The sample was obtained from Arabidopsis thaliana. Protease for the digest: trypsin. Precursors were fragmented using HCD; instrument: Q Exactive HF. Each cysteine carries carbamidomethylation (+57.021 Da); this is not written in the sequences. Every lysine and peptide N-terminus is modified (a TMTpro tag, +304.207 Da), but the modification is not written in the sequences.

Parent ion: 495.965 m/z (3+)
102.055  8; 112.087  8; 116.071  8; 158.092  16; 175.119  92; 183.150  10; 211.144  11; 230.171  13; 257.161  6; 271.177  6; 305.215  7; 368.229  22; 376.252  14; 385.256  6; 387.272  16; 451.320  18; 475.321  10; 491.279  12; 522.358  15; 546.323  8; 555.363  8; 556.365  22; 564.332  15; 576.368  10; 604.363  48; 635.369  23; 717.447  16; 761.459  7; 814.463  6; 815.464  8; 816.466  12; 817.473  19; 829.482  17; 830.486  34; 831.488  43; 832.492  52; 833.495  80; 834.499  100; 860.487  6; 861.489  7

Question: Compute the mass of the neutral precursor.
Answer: The value is 1484.873 Da, the product of (m/z − 1.00728) and 3.

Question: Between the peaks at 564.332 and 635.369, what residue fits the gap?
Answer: The spacing of 71.037 matches alanine (A), whose residue mass is 71.037.

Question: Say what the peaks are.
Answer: {"y(1)": 451.320, "y(2)": 522.358, "b(1)": 376.252, "b(3)": 564.332, "b(4)": 635.369, "b(3)-H2O": 546.323, "b(6)-H2O": 817.473, "imm E": 102.055, "whole tag": 305.215}

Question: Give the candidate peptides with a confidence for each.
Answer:
#1 ATSALSEAK, 98%